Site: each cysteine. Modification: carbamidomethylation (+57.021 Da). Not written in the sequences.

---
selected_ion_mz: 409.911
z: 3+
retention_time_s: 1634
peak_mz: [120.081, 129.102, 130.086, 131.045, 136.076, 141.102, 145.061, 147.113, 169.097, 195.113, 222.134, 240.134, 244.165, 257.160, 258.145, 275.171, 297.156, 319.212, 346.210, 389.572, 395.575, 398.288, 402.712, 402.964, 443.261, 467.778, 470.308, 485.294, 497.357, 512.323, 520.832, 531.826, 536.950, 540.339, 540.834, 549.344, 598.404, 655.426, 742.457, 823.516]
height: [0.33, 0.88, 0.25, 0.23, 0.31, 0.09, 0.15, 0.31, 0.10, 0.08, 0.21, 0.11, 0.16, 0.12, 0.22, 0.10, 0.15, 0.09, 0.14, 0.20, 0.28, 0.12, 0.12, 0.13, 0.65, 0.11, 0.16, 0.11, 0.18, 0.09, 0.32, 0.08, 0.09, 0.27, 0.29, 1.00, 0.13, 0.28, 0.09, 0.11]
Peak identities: y1-H2O 129.10, y1-NH3 130.09, b1 131.05, int PA-CO 141.10, y1 147.11, int PA 169.10, y4++ 222.13, y2-H2O 257.16, y2-NH3 258.15, y2 275.17, int PAQ 297.16, y3 346.21, int RLK 398.29, y4 443.26, y8++ 470.31, int VRLK 497.36, y9-NH3++ 512.32, y9++ 520.83, y10-H2O++ 540.34, y10-NH3++ 540.83, y10++ 549.34, y7-NH3 823.52
Match: (carb)-SGTVRLKPAQK 90%
Intensity explained: 68% | Backbone bonds with an ion: 7 of 10 | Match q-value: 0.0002 | Precursor neutral mass: 1226.711 Da

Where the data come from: Digestion protease: trypsin. Acquisition details: instrument Orbitrap Exploris 480, fragmentation HCD.